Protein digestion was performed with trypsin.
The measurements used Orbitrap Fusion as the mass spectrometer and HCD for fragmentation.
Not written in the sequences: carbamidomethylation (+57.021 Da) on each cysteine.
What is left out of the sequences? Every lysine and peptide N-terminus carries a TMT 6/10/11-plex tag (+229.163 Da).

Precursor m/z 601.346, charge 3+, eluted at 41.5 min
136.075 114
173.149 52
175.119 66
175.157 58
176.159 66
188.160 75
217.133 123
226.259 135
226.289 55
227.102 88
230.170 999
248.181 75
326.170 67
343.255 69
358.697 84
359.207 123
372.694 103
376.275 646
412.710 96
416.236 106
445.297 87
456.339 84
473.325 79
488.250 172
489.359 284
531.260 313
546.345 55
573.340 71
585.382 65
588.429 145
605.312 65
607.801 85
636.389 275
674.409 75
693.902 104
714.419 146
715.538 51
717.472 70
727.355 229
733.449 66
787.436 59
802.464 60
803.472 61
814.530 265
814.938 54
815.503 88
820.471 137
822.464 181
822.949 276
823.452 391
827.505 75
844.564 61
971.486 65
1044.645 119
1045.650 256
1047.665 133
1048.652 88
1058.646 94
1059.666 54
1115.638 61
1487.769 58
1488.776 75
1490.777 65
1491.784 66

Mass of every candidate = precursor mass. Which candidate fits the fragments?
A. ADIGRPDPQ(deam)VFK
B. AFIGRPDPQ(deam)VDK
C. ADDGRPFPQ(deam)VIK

The peptide is ADDGRPFPQ(deam)VIK (C). For the b and y ions, the match counts are 3 for A, 1 for B and 12 for C.

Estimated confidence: 99%
Explained peaks: 230.170 [intact tag]; 376.275 [y1]; 531.260 [b3]; 489.359 [y2]; 636.389 [y9(2+)]; 814.530 [y5]; 727.355 [b5-NH3]; 588.429 [y3]; 416.236 [b2]; 693.902 [y10(2+)]; 372.694 [b5(2+)]; 412.710 [b6-NH3(2+)]; 1058.646 [y7]; 607.801 [b9(2+)]; 717.472 [y4]; 326.170 [int PQ(deam)V]; 971.486 [b7-NH3]